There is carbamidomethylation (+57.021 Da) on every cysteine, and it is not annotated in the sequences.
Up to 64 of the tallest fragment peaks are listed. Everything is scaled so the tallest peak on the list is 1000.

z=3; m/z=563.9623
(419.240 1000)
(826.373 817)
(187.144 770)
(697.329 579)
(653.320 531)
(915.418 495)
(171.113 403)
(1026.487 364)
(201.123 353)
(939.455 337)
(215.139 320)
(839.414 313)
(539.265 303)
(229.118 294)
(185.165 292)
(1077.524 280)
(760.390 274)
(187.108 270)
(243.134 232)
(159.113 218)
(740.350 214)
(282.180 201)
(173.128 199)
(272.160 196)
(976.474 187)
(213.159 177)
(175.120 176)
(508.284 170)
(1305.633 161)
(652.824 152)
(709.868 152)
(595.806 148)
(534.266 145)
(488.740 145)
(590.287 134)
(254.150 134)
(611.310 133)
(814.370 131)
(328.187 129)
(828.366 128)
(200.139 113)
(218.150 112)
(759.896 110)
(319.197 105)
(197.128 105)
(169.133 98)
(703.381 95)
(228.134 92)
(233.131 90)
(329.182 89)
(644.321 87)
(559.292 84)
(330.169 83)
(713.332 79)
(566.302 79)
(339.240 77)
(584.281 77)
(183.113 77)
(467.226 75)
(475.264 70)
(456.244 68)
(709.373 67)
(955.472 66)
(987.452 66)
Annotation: y2 (218.150), y3 (319.197), y5 (611.310), y6 (740.350), y7 (839.414), y8 (976.474), y8(2+) (488.740), y9 (1077.524), y9(2+) (539.265), y10(2+) (595.806), y11 (1305.633), y11(2+) (653.320), y12(2+) (709.868), y13(2+) (760.390), b2 (171.113), b3 (272.160), y2-H2O (200.139), y2-NH3 (201.123), y11-H2O(2+) (644.321), b3-H2O (254.150), int TIN(+0.98) (330.169), int N(+0.98)ITH (467.226)
Best hit: GITIN(+0.98)ITHVEYETAK
Assignment confidence: high, 99%
Mass error: +1.7 ppm; Matched intensity: 33%; Cleavages seen: 11 of 14; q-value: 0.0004; Protein match: Elongation factor Tu (tufA, O66429); Position in protein: 64-78; Neutral mass: 1688.865 Da

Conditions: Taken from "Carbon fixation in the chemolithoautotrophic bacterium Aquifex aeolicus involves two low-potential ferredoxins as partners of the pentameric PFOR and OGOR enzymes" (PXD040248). This sample is of Aquifex aeolicus origin. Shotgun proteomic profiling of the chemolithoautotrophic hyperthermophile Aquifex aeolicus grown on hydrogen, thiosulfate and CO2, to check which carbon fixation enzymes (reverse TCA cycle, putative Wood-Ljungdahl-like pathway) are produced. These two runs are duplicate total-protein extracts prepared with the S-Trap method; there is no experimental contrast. Conditions of this sample: strain: VF5; material: cells; medium: SME mineral medium with thiosulfate under H2/CO2; time: late exponential phase; extract: total protein extract (5% SDS), S-Trap digestion. The digesting enzyme was trypsin. Measured on Q Exactive (HCD).